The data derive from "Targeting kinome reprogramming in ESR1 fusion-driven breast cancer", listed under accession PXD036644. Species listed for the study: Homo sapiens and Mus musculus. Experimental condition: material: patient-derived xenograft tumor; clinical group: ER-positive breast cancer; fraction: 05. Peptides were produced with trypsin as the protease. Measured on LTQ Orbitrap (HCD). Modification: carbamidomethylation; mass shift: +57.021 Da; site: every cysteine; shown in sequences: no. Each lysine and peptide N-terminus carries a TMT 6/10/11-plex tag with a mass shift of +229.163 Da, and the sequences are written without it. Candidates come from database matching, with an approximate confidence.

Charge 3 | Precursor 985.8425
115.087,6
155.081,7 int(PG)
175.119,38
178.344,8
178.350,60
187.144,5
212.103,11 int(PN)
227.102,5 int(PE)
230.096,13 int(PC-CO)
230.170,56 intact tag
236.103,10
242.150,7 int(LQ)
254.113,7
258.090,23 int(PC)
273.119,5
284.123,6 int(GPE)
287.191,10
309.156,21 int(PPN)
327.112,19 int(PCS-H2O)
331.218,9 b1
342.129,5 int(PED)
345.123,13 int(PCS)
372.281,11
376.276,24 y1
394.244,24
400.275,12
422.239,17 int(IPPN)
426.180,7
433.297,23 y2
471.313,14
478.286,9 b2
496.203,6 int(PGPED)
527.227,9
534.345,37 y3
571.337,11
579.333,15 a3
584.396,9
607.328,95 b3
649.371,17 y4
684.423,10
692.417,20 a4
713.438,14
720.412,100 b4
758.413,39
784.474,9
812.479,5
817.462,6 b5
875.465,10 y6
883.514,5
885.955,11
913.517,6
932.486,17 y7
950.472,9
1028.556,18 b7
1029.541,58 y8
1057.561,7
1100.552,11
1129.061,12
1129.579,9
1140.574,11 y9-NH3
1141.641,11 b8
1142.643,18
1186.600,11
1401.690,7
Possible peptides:
* TFEIPPNLPCSVTLQPGPEDTGK	strong, 90%
Chemical formula: C126[13C]8H213N29[15N]2O41S
Precursor mass error: -13.8 ppm
Measured neutral mass: 2954.506 Da
Specificity: one end was not made by the enzyme